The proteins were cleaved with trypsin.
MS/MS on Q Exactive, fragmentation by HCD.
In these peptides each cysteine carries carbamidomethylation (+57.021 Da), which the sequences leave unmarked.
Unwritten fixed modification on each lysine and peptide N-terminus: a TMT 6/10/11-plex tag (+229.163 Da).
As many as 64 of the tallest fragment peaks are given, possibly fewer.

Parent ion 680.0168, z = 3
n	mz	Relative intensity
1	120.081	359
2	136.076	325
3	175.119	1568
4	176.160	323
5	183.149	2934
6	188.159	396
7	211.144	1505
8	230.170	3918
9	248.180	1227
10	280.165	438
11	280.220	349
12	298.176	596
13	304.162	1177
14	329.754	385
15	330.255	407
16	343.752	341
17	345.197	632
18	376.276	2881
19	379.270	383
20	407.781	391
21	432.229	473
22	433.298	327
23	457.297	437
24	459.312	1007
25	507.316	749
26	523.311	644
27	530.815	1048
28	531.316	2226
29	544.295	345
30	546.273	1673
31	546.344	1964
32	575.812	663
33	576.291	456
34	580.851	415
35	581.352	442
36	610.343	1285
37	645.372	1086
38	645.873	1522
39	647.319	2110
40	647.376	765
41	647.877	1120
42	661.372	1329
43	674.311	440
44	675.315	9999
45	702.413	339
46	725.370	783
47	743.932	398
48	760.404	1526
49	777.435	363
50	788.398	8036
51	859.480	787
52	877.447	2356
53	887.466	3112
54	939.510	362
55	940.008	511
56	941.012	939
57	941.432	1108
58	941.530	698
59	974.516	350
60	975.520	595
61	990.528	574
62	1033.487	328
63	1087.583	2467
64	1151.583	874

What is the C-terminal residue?
Lysine (K)

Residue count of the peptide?
The peptide is 14 residues long.

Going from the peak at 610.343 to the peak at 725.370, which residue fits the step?
Spacing 115.027 -> aspartate (D), residue mass 115.027.

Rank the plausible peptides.
DSNELVPLSEDSM(ox)K (very strong)

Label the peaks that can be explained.
  376.276 y1
  523.311 y2
  610.343 y3
  725.370 y4
  1151.583 y8
  576.291 y8 2+
  345.197 b1
  432.229 b2
  546.273 b3
  675.315 b4
  788.398 b5
  887.466 b6
  459.312 y2-CH4SO
  546.344 y3-CH4SO
  661.372 y4-CH4SO
  877.447 y6-CH4SO
  990.528 y7-CH4SO
  1087.583 y8-CH4SO
  544.295 y8-CH4SO 2+
  647.319 a4
  760.404 a5
  183.149 int(PL-CO)
  211.144 int(PL)
  280.165 int(PLS-H2O)
  298.176 int(PLS)
  230.170 whole tag

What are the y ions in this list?
y1, y2, y3, y4 and y8.

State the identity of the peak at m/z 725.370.
The identity of the m/z 725.370 peak is y4: the last 4 residues (DSMK), charge 1+.

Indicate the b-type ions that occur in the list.
b1, b2, b3, b4, b5 and b6.